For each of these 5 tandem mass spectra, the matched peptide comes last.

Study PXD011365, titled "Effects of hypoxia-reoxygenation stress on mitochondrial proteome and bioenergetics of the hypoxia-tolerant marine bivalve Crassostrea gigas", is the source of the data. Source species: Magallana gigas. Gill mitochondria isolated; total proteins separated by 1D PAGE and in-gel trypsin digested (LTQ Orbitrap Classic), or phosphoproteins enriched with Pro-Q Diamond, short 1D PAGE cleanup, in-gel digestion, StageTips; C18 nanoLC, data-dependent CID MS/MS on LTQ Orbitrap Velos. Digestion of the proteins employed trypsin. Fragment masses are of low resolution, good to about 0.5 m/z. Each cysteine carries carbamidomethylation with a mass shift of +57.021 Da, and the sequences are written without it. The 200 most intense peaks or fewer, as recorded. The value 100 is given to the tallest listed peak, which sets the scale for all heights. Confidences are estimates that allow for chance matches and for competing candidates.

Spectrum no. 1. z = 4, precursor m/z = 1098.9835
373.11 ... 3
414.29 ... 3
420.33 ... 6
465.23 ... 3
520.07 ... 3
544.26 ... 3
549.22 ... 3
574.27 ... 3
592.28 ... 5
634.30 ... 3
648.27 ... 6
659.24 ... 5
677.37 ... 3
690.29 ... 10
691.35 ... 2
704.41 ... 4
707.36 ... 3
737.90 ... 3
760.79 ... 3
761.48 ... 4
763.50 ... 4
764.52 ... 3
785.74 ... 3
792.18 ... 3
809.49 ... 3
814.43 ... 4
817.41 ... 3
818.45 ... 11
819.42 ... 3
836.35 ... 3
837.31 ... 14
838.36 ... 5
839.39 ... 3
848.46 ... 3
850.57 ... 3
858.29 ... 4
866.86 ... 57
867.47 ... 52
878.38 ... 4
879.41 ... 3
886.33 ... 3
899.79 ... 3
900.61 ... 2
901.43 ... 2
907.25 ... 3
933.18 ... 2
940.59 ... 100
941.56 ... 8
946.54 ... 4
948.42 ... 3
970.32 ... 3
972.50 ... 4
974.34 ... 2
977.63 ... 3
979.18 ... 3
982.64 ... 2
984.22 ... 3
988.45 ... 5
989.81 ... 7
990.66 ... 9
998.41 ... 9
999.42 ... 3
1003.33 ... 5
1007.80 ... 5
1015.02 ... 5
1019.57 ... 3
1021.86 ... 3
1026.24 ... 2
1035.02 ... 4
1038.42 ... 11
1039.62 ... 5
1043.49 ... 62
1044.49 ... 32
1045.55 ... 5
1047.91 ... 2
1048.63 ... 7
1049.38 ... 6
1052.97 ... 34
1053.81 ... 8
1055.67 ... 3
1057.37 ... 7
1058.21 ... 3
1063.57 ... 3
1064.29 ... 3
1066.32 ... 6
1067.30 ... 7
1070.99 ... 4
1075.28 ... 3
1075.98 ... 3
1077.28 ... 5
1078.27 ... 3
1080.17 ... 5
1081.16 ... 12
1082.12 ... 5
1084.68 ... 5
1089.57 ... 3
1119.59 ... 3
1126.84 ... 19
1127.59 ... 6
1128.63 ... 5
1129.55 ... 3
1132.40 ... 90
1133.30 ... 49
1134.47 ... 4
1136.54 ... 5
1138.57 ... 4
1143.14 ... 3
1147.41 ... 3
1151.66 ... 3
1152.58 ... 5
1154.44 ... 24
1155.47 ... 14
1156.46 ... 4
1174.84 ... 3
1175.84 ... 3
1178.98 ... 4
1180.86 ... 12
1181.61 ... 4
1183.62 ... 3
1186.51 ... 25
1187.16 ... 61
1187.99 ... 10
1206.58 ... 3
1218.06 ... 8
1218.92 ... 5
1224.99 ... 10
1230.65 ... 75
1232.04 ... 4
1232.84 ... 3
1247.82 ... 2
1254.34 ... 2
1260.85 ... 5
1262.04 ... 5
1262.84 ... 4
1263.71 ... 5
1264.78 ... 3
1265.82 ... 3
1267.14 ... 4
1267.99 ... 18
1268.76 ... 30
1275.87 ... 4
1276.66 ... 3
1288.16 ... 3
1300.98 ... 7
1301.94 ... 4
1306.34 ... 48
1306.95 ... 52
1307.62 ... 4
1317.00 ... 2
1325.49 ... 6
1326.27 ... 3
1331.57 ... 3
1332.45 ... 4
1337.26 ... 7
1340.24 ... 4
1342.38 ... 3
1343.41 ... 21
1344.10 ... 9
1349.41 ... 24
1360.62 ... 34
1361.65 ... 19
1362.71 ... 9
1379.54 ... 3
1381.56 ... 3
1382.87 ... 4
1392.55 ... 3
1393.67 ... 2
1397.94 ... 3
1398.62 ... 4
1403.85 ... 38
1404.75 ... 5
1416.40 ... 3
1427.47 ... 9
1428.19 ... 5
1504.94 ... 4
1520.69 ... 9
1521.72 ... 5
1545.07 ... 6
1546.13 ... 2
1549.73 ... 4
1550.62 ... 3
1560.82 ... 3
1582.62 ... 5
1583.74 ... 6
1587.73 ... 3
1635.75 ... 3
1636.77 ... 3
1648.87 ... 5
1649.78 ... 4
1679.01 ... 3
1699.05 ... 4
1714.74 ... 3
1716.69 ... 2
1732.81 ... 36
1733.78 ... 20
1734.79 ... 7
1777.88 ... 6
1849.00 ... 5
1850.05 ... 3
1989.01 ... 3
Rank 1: LAYQDLMYPSSDSNEEDGISSEEHISETNICDETLLCK - 0.99
Mass error: +3.9 ppm
Explained peaks:
420.33  y3
634.30  y5
704.41  b6
763.50  y6
818.45  b7-17
819.42  b7-17 M+1
878.38  y7
998.41  b8
999.42  b8 M+1
1038.42  y8
1039.62  y8 M+1
1126.84  y30-18^3 or y30-17^3
1154.44  a10
1187.16  y31^3
1218.06  y21^2
1230.65  y32^3
1306.95  y34^3
1343.41  y35-18^3
1349.41  y35^3 or b24^2
1403.85  y36^3
1427.47  y37^3
1582.62  y13
1583.74  y13 M+1
1714.74  b15

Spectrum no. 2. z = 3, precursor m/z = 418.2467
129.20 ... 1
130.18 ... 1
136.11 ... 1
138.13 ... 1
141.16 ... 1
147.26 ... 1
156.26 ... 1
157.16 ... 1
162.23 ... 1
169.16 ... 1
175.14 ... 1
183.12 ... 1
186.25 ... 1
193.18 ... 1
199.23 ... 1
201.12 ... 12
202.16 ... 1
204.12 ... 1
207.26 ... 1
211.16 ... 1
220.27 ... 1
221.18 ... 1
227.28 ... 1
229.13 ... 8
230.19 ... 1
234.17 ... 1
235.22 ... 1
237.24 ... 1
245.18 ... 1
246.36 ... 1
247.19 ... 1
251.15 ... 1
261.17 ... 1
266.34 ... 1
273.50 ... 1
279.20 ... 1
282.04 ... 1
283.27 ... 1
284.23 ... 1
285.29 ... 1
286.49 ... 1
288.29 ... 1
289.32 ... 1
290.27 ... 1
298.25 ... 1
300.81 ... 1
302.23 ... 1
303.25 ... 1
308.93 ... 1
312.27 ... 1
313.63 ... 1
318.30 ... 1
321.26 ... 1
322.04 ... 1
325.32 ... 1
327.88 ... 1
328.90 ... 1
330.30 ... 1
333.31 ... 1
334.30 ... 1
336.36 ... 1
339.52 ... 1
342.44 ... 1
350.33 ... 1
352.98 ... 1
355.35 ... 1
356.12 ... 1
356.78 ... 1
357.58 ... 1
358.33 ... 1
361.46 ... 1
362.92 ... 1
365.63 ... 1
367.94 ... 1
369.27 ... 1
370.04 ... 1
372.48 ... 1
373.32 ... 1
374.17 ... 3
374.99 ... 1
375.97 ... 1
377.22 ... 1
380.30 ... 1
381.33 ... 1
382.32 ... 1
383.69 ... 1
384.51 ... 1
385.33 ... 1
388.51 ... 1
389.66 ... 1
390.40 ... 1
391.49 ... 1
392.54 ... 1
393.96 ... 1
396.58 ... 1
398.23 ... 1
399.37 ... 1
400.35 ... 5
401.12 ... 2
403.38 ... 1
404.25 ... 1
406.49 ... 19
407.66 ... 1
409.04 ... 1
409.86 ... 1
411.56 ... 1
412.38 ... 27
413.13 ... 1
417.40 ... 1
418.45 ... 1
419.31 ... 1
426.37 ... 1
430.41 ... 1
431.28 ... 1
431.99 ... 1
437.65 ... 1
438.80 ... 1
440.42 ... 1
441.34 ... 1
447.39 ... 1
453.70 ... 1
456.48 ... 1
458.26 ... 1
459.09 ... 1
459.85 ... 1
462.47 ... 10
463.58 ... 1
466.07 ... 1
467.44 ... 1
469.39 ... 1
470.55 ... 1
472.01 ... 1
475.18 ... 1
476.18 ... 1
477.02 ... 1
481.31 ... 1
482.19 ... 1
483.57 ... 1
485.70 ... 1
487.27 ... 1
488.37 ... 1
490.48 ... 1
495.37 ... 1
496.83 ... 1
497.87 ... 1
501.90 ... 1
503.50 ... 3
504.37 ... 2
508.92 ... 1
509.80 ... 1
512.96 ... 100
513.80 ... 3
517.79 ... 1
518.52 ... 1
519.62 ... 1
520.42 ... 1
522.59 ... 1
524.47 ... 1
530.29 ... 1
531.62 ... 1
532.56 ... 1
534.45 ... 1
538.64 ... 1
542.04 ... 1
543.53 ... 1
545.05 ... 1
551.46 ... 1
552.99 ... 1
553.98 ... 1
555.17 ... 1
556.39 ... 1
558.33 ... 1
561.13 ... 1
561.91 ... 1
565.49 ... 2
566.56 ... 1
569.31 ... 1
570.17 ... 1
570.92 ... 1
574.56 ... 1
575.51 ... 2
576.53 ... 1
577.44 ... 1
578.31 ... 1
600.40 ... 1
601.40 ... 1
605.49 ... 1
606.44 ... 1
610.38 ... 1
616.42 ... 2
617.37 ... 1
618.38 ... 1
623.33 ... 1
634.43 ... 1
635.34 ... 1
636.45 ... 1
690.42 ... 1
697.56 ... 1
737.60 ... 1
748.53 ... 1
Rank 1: DLTSVHLLLNK - 0.99
Mass error: -0.3 ppm
Explained peaks:
201.12  a2
229.13  b2
374.17  y3
374.99  y3 M+1
412.38  parent-18^3
462.47  y8^2
512.96  y9^2

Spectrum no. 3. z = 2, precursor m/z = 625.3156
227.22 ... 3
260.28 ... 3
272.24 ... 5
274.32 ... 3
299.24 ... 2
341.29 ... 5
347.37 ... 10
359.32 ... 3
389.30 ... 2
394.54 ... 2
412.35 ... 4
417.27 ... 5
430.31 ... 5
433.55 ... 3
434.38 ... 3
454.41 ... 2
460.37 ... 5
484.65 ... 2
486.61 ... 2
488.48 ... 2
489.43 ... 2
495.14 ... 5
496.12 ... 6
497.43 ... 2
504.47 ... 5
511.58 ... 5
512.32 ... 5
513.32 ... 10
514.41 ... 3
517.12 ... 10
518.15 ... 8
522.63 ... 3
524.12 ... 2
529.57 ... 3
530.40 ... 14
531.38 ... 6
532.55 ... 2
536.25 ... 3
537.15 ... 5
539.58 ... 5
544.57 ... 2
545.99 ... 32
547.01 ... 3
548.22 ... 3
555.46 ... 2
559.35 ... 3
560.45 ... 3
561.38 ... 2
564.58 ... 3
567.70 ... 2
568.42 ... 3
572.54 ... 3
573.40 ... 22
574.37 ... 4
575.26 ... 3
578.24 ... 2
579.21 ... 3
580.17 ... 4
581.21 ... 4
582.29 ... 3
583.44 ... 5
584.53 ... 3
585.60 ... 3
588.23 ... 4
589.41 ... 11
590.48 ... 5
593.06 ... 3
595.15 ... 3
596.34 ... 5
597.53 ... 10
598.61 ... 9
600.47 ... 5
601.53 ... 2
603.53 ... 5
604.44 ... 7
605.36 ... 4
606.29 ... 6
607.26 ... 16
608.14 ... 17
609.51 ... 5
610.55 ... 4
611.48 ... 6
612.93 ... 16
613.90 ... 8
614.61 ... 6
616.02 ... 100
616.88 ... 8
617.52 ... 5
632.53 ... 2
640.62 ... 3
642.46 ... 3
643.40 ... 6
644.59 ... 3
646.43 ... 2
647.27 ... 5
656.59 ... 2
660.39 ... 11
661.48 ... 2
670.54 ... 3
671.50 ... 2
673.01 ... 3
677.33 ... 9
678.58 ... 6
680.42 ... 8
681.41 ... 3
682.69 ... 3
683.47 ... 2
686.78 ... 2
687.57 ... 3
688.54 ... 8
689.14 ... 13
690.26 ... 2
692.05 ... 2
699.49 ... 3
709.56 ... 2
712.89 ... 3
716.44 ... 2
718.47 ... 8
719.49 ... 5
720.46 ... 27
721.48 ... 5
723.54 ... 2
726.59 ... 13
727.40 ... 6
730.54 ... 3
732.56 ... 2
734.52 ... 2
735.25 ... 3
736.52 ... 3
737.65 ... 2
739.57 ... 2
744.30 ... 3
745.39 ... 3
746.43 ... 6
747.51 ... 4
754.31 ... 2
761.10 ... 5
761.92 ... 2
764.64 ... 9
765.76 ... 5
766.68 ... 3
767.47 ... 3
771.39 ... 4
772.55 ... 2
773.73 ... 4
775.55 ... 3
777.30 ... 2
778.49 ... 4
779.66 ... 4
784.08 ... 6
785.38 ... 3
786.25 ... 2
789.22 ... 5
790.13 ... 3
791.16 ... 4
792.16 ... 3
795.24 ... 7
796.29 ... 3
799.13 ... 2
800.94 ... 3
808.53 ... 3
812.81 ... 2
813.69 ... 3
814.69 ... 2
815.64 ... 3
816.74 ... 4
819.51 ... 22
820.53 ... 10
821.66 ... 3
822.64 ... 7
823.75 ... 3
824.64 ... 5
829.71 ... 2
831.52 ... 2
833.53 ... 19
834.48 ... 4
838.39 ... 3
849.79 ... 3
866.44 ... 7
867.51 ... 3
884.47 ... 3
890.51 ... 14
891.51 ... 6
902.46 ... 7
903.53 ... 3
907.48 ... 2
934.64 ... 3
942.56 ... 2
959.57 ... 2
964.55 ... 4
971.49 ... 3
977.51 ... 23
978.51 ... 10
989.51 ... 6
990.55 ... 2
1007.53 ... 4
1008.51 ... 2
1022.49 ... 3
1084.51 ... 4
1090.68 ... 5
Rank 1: GNNMLFPESIK - 0.99
Mass error: -0.5 ppm
Explained peaks:
260.28  y2
347.37  y3
512.32  b5-18
513.32  b5-17
514.41  b5-17 M+1
530.40  b5
531.38  b5 M+1
573.40  y5
574.37  y5 M+1
616.02  parent-18^2
660.39  b6-17
661.48  b6-17 M+1
677.33  b6
720.46  y6
721.48  y6 M+1
833.53  y7
834.48  y7 M+1
964.55  y8

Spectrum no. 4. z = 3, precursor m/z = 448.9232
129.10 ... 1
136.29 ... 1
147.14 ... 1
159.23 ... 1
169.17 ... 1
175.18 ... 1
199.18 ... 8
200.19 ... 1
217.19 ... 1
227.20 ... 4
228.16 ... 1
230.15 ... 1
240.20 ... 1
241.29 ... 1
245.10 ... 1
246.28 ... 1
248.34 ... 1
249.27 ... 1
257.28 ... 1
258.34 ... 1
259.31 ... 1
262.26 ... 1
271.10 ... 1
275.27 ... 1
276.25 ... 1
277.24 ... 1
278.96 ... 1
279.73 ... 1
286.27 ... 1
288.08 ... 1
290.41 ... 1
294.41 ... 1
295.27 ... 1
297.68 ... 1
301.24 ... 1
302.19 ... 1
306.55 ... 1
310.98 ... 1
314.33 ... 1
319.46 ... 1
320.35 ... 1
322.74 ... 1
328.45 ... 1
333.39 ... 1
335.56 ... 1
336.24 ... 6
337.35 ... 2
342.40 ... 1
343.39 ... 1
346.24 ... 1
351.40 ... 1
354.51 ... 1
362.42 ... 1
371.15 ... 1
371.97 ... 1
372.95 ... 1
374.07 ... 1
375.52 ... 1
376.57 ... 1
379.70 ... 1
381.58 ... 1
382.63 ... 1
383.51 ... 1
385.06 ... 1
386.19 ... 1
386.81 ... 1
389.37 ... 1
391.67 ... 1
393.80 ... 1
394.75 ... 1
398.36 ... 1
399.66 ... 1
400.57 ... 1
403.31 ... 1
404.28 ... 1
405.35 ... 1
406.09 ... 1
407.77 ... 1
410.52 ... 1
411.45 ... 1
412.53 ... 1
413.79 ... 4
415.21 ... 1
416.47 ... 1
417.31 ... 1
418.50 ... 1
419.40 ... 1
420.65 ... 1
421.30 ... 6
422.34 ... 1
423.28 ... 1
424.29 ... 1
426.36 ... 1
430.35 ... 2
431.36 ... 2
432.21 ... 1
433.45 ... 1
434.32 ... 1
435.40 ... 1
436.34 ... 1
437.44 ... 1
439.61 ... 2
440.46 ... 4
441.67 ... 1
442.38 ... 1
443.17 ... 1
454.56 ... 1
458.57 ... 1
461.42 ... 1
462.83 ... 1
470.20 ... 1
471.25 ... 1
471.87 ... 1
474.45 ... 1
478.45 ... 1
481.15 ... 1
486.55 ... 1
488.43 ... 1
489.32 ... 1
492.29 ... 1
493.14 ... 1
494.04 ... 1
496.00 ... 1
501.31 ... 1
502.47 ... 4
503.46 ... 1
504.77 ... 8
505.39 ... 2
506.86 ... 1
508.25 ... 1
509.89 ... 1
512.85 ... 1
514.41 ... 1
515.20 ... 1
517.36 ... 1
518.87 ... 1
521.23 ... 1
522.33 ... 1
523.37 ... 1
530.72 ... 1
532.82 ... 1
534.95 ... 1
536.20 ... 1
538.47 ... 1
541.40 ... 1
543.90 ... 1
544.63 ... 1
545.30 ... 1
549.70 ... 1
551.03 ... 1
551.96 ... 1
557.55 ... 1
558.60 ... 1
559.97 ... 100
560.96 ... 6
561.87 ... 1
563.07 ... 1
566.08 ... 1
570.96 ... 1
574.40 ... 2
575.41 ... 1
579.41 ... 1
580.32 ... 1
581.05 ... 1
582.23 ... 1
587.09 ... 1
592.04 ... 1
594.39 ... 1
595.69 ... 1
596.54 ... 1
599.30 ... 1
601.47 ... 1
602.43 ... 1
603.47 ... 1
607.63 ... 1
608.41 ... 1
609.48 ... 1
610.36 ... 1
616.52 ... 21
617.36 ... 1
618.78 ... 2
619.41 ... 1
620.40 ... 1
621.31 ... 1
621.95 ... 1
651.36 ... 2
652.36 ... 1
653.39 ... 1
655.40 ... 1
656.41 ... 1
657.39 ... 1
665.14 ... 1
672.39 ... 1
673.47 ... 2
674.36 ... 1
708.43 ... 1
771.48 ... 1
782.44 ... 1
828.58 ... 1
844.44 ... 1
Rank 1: IIDCGIVGIEKK - 0.99
Mass error: -0.4 ppm
Explained peaks:
199.18  a2
227.20  b2
559.97  y10^2
616.52  y11^2
673.47  y6
674.36  y6 M+1

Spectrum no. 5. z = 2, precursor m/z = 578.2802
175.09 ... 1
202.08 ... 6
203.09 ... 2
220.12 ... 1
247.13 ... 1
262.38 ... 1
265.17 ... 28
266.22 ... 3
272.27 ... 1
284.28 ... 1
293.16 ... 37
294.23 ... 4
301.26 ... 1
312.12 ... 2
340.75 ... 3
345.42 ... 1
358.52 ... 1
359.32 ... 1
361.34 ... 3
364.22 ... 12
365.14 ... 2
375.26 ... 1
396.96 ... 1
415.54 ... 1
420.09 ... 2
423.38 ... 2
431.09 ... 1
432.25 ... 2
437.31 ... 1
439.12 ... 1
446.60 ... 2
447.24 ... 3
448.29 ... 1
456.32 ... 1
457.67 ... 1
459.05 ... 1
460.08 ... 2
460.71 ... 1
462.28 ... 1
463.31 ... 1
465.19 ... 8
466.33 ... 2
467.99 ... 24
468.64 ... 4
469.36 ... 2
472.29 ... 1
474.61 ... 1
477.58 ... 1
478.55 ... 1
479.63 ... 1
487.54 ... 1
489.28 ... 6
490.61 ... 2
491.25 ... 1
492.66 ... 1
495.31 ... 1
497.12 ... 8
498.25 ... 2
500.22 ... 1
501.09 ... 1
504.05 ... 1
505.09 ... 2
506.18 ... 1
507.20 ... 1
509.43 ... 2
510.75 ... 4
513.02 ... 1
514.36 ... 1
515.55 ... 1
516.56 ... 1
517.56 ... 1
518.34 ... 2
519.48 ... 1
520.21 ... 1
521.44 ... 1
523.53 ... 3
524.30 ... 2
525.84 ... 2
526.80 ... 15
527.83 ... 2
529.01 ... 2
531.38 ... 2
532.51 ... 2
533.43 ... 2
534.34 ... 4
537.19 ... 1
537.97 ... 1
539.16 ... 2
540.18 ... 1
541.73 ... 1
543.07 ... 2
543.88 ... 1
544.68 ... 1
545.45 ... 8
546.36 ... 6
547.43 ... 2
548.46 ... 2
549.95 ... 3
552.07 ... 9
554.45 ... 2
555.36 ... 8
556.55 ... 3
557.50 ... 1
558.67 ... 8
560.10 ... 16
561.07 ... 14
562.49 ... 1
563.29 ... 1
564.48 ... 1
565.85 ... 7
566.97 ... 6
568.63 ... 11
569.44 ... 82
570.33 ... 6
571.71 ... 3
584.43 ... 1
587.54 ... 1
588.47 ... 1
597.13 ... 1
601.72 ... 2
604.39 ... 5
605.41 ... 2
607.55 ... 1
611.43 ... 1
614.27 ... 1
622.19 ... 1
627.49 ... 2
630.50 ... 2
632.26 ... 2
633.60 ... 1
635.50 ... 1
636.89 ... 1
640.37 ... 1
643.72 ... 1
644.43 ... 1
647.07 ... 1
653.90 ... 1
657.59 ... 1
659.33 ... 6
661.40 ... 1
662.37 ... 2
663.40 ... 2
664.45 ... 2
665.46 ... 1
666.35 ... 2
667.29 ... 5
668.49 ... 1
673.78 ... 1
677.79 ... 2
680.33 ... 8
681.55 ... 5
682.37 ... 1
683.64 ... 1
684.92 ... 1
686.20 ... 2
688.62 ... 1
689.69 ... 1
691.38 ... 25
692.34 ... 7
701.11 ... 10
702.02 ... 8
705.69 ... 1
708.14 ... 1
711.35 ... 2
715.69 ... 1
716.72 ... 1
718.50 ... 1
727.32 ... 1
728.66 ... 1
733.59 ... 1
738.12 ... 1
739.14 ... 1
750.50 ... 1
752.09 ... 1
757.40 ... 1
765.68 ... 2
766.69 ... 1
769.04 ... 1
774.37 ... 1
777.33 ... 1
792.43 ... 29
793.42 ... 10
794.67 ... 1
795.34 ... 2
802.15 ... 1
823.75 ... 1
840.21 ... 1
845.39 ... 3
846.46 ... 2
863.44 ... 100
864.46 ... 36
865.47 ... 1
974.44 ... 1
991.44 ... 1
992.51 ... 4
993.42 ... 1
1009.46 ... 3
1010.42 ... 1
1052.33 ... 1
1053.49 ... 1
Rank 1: YEATSDQTLK - 0.99
Mass error: +0.3 ppm
Explained peaks:
265.17  a2
293.16  b2
361.34  y3
364.22  b3
365.14  b3 M+1
432.25  y8^2
447.24  b4-18
448.29  b4-18 M+1
465.19  b4
466.33  b4 M+1
489.28  y4
534.34  b5-18
569.44  parent-18^2
604.39  y5
605.41  y5 M+1
667.29  b6
691.38  y6
692.34  y6 M+1
792.43  y7
793.42  y7 M+1
845.39  y8-18
846.46  y8-18 M+1
863.44  y8
864.46  y8 M+1
1009.46  b9
1010.42  b9 M+1